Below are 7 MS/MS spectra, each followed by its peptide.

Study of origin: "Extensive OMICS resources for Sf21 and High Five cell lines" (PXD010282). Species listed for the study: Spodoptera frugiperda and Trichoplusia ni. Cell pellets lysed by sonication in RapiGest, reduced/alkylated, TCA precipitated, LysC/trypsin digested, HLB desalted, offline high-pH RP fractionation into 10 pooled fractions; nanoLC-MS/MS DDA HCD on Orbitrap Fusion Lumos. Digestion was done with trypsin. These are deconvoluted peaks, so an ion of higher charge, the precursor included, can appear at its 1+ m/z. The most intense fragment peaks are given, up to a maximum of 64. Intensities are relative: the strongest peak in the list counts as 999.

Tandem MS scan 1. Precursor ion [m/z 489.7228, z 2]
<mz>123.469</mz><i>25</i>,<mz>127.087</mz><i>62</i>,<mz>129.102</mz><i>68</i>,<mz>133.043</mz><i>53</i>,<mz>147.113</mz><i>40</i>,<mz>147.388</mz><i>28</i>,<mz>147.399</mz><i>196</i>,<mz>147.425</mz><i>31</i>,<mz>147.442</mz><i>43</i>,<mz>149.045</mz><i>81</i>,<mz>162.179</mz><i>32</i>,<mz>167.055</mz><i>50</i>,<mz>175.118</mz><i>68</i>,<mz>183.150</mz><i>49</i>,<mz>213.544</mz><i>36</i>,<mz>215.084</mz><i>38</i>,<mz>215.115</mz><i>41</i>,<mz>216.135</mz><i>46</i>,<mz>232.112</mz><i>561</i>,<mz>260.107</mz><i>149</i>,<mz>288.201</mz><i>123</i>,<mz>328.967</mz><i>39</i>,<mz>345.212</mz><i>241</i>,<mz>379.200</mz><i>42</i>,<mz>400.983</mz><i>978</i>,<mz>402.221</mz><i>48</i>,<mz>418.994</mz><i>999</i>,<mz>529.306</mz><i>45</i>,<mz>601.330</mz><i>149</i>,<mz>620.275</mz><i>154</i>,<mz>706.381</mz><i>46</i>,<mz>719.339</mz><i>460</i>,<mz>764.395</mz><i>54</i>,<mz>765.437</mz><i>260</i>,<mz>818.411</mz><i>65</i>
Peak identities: 147.113 = y1 +K, 345.212 = y3 +PT, 620.275 = y5 +C(cam)D, 719.339 = y6 +V, 818.411 = y7 +V, 260.107 = b2 +C(cam)V, 129.102 = y1-H2O, 133.043 = a1, 232.112 = a2
Putative peptide: C(cam)VVC(cam)DPTK
Certainty: secure
Share of listed intensity explained: 33%
Bonds covered: 5 of 7

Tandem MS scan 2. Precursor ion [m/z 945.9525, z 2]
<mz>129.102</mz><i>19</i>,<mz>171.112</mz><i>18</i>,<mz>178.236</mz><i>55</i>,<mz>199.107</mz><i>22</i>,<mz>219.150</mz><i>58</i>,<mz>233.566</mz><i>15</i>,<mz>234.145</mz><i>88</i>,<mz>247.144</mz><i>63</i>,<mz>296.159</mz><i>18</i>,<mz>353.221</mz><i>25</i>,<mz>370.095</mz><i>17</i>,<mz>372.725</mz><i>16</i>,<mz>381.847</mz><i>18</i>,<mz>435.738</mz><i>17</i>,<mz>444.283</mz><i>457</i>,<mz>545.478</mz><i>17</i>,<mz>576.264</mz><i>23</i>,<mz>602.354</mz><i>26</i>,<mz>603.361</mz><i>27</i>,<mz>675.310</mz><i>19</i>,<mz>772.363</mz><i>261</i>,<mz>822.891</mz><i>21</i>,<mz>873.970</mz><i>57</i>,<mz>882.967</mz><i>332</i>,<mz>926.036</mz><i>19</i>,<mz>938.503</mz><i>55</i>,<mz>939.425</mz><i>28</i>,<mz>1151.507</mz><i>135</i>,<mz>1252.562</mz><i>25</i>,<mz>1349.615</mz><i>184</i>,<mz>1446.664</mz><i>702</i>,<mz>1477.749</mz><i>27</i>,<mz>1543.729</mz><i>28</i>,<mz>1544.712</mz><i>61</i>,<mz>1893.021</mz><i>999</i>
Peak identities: 234.145 = y2 +SK, 939.425 = y9, 1151.507 = y11 +PD, 576.264 = y11^2+, 1252.562 = y12 +T, 1349.615 = y13 +P, 675.310 = y13^2+, 1446.664 = y14 +P, 1543.729 = y15 +P, 772.363 = y15^2+, 822.891 = y16^2+ +T, 247.144 = b2 +FV, 129.102 = y1-H2O, 219.150 = a2, 171.112 = TP-CO internal, 199.107 = TP internal, 296.159 = TPP internal
Putative peptide: FVTPPPTPDSTVDSSESK
Certainty: probable
Share of listed intensity explained: 43%
Bonds covered: 8 of 17
Species: Trichoplusia ni

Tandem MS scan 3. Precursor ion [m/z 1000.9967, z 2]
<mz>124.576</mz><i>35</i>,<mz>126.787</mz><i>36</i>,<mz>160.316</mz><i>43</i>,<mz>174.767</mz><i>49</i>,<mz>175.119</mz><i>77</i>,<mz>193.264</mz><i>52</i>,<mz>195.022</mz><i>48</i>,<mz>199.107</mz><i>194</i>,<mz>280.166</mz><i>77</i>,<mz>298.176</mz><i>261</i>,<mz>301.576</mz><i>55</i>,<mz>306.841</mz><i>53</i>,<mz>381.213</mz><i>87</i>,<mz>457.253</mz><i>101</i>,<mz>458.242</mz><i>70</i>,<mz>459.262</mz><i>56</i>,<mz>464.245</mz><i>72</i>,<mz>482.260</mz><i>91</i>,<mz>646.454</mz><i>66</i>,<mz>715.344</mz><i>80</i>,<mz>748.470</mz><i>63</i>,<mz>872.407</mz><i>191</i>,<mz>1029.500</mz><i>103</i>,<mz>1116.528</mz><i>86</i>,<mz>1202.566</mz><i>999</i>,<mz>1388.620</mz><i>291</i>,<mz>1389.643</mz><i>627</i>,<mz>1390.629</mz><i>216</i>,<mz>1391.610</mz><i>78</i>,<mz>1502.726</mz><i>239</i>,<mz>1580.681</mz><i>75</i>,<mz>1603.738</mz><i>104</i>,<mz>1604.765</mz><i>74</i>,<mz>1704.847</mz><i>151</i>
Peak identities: 175.119 = y1 +R, 457.253 = y4 +PAN, 872.407 = y8, 1202.566 = y12, 1388.620 = y13 +W, 199.107 = b2 +TP, 298.176 = b3 +V, 280.166 = b3-H2O, 381.213 = b4-H2O, 482.260 = b5-H2O
Putative peptide: TPVTTLWSSGVTGPC(cam)PANR
Certainty: probable
Share of listed intensity explained: 48%
Bonds covered: 7 of 18

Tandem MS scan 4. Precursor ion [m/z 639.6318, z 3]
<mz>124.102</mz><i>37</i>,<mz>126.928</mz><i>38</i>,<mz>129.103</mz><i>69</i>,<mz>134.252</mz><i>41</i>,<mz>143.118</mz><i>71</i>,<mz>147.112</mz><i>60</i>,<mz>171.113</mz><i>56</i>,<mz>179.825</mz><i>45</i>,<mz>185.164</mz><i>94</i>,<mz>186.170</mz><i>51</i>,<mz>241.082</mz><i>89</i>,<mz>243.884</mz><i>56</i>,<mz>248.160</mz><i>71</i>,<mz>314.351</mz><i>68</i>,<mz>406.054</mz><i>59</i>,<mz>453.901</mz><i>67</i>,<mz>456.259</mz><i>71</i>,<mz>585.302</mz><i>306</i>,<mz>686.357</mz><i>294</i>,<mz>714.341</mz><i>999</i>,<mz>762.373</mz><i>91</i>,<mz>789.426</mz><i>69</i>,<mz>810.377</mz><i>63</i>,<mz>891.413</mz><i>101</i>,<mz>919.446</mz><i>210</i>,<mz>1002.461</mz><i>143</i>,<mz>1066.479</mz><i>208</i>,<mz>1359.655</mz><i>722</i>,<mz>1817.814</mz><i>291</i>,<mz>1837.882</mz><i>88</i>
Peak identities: 147.112 = y1 +K, 248.160 = y2 +T, 762.373 = y6, 891.413 = y7 +E, 456.259 = b4, 585.302 = b5 +E, 714.341 = b6 +E, 129.103 = y1-H2O
Putative peptide: RVAEEEPSQEEQQETK
Certainty: probable
Share of listed intensity explained: 38%
Bonds covered: 7 of 15
Species: Trichoplusia ni

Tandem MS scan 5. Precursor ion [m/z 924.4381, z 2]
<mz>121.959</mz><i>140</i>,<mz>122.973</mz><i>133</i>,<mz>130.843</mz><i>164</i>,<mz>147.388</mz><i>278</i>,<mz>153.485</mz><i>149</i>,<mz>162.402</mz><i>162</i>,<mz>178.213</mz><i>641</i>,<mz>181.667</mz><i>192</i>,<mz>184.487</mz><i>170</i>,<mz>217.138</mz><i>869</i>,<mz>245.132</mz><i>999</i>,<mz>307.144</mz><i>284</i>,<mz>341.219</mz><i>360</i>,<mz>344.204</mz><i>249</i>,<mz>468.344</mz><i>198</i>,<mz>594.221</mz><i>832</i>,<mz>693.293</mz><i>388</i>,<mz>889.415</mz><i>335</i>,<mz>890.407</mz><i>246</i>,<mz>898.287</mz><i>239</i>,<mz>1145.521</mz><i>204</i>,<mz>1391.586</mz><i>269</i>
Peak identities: 307.144 = y2 +C(cam)K, 594.221 = y5 +GDD, 693.293 = y6 +V, 889.415 = y8 +PV, 1391.586 = y12, 245.132 = b2 +ML, 344.204 = b3 +V, 217.138 = a2
Putative peptide: MLVLDLNC(cam)PVVGDDC(cam)K
Certainty: probable
Share of listed intensity explained: 56%
Bonds covered: 7 of 15

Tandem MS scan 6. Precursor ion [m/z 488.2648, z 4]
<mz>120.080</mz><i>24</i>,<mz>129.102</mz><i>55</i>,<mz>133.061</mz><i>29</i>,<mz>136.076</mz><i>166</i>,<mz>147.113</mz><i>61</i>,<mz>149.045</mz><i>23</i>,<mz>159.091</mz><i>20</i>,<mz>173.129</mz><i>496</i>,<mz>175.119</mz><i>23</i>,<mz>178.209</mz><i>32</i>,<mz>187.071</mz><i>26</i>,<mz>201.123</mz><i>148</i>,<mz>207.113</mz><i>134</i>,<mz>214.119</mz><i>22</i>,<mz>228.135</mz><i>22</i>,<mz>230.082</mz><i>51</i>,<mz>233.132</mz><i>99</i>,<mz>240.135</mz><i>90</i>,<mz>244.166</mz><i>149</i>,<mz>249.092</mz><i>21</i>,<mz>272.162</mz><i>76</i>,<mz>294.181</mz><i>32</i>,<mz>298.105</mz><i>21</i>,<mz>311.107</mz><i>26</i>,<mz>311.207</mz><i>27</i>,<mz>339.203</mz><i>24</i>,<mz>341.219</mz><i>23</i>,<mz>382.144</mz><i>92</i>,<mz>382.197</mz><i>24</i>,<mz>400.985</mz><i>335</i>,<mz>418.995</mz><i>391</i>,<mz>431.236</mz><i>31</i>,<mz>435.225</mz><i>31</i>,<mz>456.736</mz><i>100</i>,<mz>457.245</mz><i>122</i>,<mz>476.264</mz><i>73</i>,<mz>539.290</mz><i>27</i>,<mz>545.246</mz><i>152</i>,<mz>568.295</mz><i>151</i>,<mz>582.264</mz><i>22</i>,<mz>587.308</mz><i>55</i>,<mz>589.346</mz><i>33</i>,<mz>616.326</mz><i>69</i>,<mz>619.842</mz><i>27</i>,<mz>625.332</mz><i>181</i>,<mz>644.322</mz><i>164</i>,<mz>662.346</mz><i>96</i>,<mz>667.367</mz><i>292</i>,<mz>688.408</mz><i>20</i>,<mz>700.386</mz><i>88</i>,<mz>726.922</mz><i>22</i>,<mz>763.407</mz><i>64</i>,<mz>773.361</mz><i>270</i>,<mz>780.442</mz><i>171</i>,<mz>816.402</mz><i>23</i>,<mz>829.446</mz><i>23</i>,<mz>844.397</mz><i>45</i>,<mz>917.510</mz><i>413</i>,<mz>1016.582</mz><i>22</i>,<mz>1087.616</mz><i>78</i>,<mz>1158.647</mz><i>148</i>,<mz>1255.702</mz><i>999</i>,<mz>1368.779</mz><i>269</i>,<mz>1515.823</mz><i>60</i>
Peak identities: 175.119 = y1 +R, 431.236 = y3 +QQ, 568.295 = y4 +H, 667.367 = y5 +V, 780.442 = y6 +I, 917.510 = y7 +H, 1016.582 = y8 +V, 1087.616 = y9 +A, 1158.647 = y10 +A, 1255.702 = y11 +P, 1368.779 = y12 +L, 1515.823 = y13 +M(ox), 201.123 = b2 +TV, 272.162 = b3 +A, 435.225 = b4 +Y, 582.264 = b5 +M(ox), 619.842 = y11-NH3^2+, 173.129 = a2, 244.166 = a3, 240.135 = PAA internal, 311.107 = YM(ox) internal, 339.203 = PAAV internal, 382.144 = AYM(ox) internal, 476.264 = PAAVH internal, 589.346 = PAAVHI internal, 136.076 = imm. Y
Putative peptide: TVAYM(ox)LPAAVHIVHQQR
Certainty: secure
Share of listed intensity explained: 58%
Bonds covered: 14 of 16
Species: Trichoplusia ni

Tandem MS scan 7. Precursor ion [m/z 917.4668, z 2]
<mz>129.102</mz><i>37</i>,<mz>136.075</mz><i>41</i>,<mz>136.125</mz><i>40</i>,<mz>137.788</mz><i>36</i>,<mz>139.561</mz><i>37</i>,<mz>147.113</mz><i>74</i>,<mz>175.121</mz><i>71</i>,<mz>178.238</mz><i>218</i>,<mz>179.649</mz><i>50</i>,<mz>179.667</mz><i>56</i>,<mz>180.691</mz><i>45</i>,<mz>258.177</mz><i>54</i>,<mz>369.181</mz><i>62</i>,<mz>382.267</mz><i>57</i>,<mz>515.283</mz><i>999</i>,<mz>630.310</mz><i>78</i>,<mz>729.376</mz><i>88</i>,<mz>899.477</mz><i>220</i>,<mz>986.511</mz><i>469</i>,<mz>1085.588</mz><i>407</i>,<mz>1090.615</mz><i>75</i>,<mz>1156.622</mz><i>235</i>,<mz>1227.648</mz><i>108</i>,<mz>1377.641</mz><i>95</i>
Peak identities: 147.113 = y1 +K, 515.283 = y5, 630.310 = y6 +D, 729.376 = y7 +V, 899.477 = y9 +GL, 986.511 = y10 +S, 1085.588 = y11 +V, 1156.622 = y12 +A, 1227.648 = y13 +A, 129.102 = y1-H2O
Putative peptide: SSITSMAAVSGLVDPAEAK
Certainty: secure
Share of listed intensity explained: 74%
Bonds covered: 9 of 18